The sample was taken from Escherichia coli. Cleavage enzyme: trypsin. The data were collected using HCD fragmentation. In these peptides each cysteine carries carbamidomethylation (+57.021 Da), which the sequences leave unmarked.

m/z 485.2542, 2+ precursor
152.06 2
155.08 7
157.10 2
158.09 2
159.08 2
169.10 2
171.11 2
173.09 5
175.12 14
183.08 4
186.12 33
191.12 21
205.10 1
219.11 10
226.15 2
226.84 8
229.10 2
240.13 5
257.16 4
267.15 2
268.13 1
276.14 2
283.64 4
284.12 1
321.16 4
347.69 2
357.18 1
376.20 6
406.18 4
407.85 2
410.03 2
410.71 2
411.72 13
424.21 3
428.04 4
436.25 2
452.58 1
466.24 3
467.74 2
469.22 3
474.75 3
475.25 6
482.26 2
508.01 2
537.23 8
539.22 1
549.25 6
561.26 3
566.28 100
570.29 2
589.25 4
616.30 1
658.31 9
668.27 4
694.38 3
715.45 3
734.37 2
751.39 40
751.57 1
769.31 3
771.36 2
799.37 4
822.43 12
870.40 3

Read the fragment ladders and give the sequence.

The precursor has m/z 485.2542 and charge 2+, which gives a neutral mass of 968.494 Da.

With water plus a proton (19.018) as the starting point, the y ladder from the C-terminus reads:
y1 175.12: +156.10 = R
y3 469.22: +294.10 = maybe F + M(+15.99), or M + Y; order not shown
y4 566.28: +97.06 = P
y5 694.38: +128.10 = K
y6 751.39: +57.01 = G
y7 822.43: +71.04 = A
Between the last y ion and the whole peptide (MH+): 147.07 = F

b-ion ladder, read starting at the N-terminus, from a single proton (1.007):
b2 219.11: +218.10 = maybe A + F; order not shown
b3 276.14: +57.03 = G

Together the steps give FAGKP(294.10 Da)R, with each open stretch written as its mass.

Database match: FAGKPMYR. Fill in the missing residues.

294.10: MY, 294.104 by calculation
Calculated mass 968.490 Da; observed 968.494 Da.

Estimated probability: 99%
Assignments:
y1-NH3+ 158.09
y1+ 175.12
int GK 186.12
a2+ 191.12
b2+ 219.11
int KP 226.15
int PM 229.10
int AGK 257.16
b3+ 276.14
y4++ 283.64
y2-NH3+ 321.16
y5++ 347.69
y6++ 376.20
y7++ 411.72
y3+ 469.22
y4-NH3+ 549.25
y4+ 566.28
y5+ 694.38
y6-NH3+ 734.37
y6+ 751.39
y7+ 822.43